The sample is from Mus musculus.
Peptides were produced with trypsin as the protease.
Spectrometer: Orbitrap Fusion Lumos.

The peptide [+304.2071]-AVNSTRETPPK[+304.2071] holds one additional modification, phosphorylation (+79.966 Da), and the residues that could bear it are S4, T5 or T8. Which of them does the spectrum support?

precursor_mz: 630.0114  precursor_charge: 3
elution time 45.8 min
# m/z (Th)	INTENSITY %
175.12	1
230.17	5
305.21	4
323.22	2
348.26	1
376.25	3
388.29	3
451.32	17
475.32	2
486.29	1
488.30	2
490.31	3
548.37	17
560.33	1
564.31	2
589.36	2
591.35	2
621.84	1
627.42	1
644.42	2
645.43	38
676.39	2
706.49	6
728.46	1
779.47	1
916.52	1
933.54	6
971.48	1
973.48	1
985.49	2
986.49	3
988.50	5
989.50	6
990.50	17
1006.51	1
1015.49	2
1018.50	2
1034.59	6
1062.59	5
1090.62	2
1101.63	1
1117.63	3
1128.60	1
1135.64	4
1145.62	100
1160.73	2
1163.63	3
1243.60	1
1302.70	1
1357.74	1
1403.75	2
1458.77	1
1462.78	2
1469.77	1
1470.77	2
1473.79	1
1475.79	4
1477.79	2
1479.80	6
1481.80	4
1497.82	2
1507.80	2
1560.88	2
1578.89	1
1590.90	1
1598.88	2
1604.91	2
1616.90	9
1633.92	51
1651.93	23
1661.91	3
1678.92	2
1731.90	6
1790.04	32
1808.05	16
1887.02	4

The modification is located at T8, i.e. [+304.2071]-AVNSTRET[+79.9663]PPK[+304.2071]. The fragment evidence, b6 at 933.54 and b7 at 1062.59, agrees with T8 but not with T5. b4 at 676.39, b6 at 933.54 and b7 at 1062.59 will fit T8 but will not fit S4.

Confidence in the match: 99%
Ions assigned:
451.32	y1
548.37	y2
645.43	y3
323.22	y3^2
376.25	b1
475.32	b2
589.36	b3
676.39	b4
933.54	b6
1062.59	b7
1243.60	b8
627.42	y3-H2O
728.46	y4-H3PO4
916.52	b6-NH3
1145.62	b8-H3PO4
621.84	b9-H3PO4^2
348.26	a1
1034.59	a7
305.21	intact tag